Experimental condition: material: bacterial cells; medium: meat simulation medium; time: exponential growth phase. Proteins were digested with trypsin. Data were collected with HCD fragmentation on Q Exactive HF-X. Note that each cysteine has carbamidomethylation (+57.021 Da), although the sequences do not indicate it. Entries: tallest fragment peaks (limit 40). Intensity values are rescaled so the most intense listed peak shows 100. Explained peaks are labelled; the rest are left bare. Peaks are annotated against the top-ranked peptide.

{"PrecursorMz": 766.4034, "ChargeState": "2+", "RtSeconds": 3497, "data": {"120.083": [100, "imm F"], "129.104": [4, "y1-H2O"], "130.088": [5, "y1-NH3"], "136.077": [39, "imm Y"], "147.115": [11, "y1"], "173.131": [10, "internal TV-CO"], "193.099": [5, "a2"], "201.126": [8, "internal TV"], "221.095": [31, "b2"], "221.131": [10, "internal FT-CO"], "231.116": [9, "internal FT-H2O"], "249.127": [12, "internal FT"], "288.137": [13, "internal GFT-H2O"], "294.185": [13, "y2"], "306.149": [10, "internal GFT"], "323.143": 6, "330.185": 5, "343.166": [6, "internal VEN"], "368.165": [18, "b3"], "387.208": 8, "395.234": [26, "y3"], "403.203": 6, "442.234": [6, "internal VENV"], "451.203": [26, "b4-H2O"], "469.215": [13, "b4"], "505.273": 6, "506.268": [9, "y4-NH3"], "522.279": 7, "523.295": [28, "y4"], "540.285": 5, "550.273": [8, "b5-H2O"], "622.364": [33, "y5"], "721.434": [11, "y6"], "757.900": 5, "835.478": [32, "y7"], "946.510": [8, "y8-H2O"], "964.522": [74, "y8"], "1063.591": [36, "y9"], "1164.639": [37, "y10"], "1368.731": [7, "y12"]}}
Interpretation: YGFTVENVVQTFK 99%
Molecular formula: C72H106N16O21
Error: +13.3 ppm
Taxon: Carnobacterium maltaromaticum
Order not fixed by the main ion series: none